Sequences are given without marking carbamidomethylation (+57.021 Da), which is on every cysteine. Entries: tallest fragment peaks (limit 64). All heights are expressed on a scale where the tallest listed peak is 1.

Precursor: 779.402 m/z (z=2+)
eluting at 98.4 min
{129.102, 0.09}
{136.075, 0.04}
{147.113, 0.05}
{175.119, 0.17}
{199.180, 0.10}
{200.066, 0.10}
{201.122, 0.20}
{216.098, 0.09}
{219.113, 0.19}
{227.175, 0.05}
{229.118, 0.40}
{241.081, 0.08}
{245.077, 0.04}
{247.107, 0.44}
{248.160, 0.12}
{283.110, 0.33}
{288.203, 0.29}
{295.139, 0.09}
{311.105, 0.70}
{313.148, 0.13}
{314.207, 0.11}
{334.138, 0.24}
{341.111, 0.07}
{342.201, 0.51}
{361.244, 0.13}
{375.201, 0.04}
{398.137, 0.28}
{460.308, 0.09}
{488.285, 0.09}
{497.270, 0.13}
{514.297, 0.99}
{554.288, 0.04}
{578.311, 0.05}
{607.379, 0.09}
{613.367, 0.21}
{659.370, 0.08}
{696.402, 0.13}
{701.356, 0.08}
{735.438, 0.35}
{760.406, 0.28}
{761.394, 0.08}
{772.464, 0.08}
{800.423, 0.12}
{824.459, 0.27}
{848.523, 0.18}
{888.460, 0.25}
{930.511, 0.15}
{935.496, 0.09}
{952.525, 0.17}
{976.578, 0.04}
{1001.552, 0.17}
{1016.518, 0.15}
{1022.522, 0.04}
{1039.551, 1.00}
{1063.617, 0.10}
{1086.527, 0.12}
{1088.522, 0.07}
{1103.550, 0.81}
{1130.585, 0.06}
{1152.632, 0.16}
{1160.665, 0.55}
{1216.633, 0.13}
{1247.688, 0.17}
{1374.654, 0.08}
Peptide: M[Oxidation]YSPSQIGAFVLTK 99%
Mods: oxidation on M1 | Formula: C71H112N16O21S | Cleavages seen: 11 of 13 | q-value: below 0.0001 | Protein match: DnaK (MEDL_37204, A0A8S3T4L3) | Measured neutral mass: 1556.789 Da
Ions assigned: y1 147.113; y2 248.160; y3 361.244; y4 460.308; y5 607.379; y7 735.438; y8 848.523; y9 976.578; y10 1063.617; y11 1160.665; y12 1247.688; b2 311.105; b3 398.137; y1-H2O 129.102; b2-CH4SO 247.107; b3-CH4SO 334.138; a2 283.110; internal PSQ-H2O 295.139; internal PSQ 313.148; internal VLT 314.207; internal GAFV 375.201; internal PSQIGA 554.288; immonium Y 136.075

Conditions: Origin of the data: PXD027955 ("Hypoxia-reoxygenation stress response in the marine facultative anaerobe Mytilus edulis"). The material is from Mytilus edulis. The protease used was trypsin. These spectra were measured on Q Exactive.